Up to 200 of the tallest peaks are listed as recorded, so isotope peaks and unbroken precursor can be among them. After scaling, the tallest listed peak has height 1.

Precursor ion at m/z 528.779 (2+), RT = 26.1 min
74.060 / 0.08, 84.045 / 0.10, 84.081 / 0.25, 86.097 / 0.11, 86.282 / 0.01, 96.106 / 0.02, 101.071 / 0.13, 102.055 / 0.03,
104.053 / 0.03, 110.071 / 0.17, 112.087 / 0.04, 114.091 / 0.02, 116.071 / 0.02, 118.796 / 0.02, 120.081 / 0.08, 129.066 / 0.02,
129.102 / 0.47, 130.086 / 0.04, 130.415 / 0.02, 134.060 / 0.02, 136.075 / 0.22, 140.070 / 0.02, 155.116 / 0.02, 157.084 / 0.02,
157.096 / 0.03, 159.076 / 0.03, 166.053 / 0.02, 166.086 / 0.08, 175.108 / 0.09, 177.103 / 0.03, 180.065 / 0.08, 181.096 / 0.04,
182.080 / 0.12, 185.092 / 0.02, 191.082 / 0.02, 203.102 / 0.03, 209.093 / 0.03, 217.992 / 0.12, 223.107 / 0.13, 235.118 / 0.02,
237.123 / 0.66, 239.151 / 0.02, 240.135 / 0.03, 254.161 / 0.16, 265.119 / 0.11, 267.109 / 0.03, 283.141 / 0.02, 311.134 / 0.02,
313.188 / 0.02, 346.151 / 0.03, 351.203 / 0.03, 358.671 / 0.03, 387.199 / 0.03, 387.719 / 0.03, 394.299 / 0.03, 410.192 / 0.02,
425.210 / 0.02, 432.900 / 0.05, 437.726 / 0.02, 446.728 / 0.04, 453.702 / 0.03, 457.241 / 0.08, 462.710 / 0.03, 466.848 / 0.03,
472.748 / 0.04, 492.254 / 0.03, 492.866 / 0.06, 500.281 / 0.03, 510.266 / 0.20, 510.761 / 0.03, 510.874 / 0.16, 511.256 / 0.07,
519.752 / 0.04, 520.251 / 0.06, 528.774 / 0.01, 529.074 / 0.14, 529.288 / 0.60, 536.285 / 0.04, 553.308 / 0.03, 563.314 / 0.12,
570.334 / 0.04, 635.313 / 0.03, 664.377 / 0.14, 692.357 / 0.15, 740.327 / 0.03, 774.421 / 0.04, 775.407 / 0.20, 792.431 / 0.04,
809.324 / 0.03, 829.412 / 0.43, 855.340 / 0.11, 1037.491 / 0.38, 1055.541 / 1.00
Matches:
- TYQKNAKGF (99%)
Share of listed intensity explained: 27%
Cleavages seen: 7 of 8
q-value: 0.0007
From protein: Very large A-kinase anchor protein (CRYBG3, Q68DQ2)
Residues: 1765-1773
Order not shown by the fragments: T1-Y2
Labelled peaks: 237.12 a2, 84.08 K-NH3 immonium, 136.08 Y immonium, 775.41 y7-NH3, 664.38 y6, 223.11 y2, 101.07 Q immonium, 265.12 b2, 84.05 Q-NH3 immonium, 74.06 a1, 166.09 y1, 120.08 F immonium, 792.43 y7, 536.29 y5, 635.31 b5, 351.20 y3, 437.73 b8-NH3++, 528.77 precursor++

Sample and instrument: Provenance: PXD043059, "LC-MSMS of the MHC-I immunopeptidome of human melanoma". The sample material stems from Homo sapiens. Sample conditions: extract: MHC class I immunoprecipitated peptides. The experiment did not involve protease digestion of the sample. The peptides were measured on orbitrap.